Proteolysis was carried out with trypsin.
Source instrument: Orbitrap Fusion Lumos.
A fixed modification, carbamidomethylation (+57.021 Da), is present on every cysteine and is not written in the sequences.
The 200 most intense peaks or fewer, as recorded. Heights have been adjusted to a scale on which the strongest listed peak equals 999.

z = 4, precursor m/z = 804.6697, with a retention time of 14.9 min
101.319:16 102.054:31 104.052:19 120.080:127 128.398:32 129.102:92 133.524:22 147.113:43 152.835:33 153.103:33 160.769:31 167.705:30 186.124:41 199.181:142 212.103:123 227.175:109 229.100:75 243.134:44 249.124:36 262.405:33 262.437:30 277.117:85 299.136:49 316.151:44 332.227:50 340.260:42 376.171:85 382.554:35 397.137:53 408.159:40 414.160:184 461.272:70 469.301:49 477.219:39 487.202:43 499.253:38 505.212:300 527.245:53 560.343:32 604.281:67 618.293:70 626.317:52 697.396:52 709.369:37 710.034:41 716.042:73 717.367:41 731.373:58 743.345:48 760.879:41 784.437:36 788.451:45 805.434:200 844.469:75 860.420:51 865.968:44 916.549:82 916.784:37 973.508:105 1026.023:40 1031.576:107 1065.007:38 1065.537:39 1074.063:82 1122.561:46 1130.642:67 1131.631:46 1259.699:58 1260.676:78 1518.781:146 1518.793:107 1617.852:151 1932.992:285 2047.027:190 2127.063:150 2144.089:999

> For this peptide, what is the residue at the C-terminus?
K, that is, lysine.

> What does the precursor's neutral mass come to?
3214.650 Da, obtained as 4 × (m/z − 1.00728).

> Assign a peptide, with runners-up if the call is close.
LLLEPMFEVPNSDIVCVEVDKEVVEGKK
Match confidence: 0.99
Runners-up: none

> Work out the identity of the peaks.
{"147.11": "y(1)", "332.23": "y(3)", "461.27": "y(4)", "560.34": "y(5)", "788.45": "y(7)", "916.55": "y(8)", "1031.58": "y(9)", "1130.64": "y(10)", "1518.78": "y(13)", "1617.85": "y(14)", "865.97": "y(15)++", "1932.99": "y(17)", "2047.03": "y(18)", "2144.09": "y(19)", "227.18": "b(2)", "340.26": "b(3)", "469.30": "b(4)", "697.40": "b(6)", "844.47": "b(7)", "973.51": "b(8)", "129.10": "y(1)-H2O", "2127.06": "y(19)-NH3", "199.18": "a(2)", "186.12": "GK internal", "212.10": "PN internal", "229.10": "PM internal", "243.13": "LE internal", "249.12": "FE-CO internal", "277.12": "FE internal", "299.14": "PNS internal", "316.15": "SDI internal", "376.17": "PMF internal", "408.16": "MFE internal", "414.16": "PNSD internal", "505.21": "EPMF internal", "527.25": "PNSDI internal", "604.28": "PMFEV internal", "626.32": "PNSDIV internal", "102.05": "Imm-E", "104.05": "Imm-M", "120.08": "Imm-F"}

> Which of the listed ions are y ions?
y1, y3, y4, y5, y7, y8, y9, y10, y13, y14, y15, y17, y18 and y19.

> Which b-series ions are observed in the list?
b2, b3, b4, b6, b7 and b8.